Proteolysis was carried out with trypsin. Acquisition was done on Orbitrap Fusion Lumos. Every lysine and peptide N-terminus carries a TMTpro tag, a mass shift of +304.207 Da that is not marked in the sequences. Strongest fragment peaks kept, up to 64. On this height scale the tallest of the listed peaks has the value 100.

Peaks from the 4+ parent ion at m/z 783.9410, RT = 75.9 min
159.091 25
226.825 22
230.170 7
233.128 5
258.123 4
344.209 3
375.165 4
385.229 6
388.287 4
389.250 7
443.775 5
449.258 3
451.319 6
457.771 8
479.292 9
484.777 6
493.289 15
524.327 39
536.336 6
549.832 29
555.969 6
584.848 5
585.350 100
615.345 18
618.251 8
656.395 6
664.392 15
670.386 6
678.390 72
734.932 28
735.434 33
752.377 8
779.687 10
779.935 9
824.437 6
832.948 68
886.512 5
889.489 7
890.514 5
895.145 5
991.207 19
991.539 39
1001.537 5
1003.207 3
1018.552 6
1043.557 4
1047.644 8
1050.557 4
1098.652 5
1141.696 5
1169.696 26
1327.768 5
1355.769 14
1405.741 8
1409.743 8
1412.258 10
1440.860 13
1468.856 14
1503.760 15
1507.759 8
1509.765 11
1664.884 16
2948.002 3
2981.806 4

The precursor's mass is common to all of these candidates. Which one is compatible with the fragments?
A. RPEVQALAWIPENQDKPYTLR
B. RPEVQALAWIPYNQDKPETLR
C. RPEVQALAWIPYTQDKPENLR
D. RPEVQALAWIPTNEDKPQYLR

Choose B, RPEVQALAWIPYNQDKPETLR. Matches among the b and y ions: 15 for A, 19 for B, 14 for C and 14 for D.

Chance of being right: 99%
Assignments:
mz,ion
159.09,imm W
258.12,int. AW
344.21,b3 2+
375.17,int. PYN
385.23,b4-NH3 2+
389.25,y3
449.26,b5-NH3 2+
457.77,b5 2+
484.78,b6-NH3 2+
493.29,b6 2+
524.33,y6 2+
549.83,b7 2+
585.35,b8 2+
615.35,y5
618.25,int. PYNQD
670.39,b3-NH3
678.39,b9 2+
734.93,b10 2+
735.43,b10 2+ 13C
779.69,precursor-NH3 4+
779.94,precursor-NH3 4+ 13C
824.44,y11-NH3 2+
832.95,y11 2+
889.49,y12 2+
1043.56,b15 2+
1047.64,y6
1050.56,int. PYNQDK
1098.65,b7
1141.70,a8
1169.70,b8
1355.77,b9
1440.86,a10
1468.86,b10
1664.88,y11